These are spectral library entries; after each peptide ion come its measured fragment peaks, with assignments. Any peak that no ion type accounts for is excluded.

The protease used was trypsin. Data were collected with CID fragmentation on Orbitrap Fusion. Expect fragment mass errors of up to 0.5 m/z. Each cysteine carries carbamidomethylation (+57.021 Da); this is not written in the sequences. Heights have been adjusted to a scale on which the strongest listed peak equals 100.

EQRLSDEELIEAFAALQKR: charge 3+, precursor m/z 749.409
453.02 39 y8(2+)
517.60 64 y9(2+)
544.39 52 y4
545.29 14 y4 13C
598.39 47 b10-H2O(2+) or y5-NH3
607.52 22 b10(2+)
615.47 89 y5
616.49 36 y5 13C
630.71 16 y11(2+)
672.07 37 b11(2+)
686.41 100 y6
706.41 87 y18(3+)
712.35 34 b6-NH3
833.63 94 y7
834.63 53 y7 13C
904.63 69 y8
905.63 17 y8 13C
972.59 20 b17(2+)
987.45 43 b8
1033.60 69 y9
1034.45 22 y9 13C
1100.60 21 b9
1101.47 17 b9 13C
Probability: 0.99

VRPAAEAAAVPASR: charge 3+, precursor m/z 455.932
215.68 9 y4(2+)
348.41 8 b7(2+)
383.81 32 b8(2+)
419.37 73 b9(2+)
430.26 100 y4
431.28 16 y4 13C
468.73 38 b10(2+)
529.36 14 y5
530.34 6 y5 13C
553.06 3 b12(2+)
600.42 15 y6
601.37 6 y6 13C
624.41 3 b6
625.29 1 b6 13C
671.37 2 y7
695.46 4 b7
696.35 1 b7 13C
766.43 3 b8
837.52 17 b9
838.47 6 b9 13C
936.51 3 b10
937.52 1 b10 13C
Probability: 0.99

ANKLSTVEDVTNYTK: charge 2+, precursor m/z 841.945
296.14 12 b3-H2O
409.36 9 b4-H2O
427.15 53 b4
428.20 7 b4 13C
508.35 8 y4-NH3
514.18 13 b5
525.36 14 y4
587.30 8 a6
615.38 7 b6
626.21 14 y5
627.34 7 y5 13C
696.48 11 b7-H2O
714.51 30 b7
725.28 25 y6
833.18 29 p-H2O(2+)
951.46 8 y8-H2O
958.61 12 b9
969.54 49 y8
970.53 30 y8 13C
1068.62 24 y9
1069.46 6 y9 13C
1169.43 10 y10
1256.62 100 y11
1257.66 75 y11 13C
1369.64 24 y12
1370.60 24 y12 13C
Probability: 0.99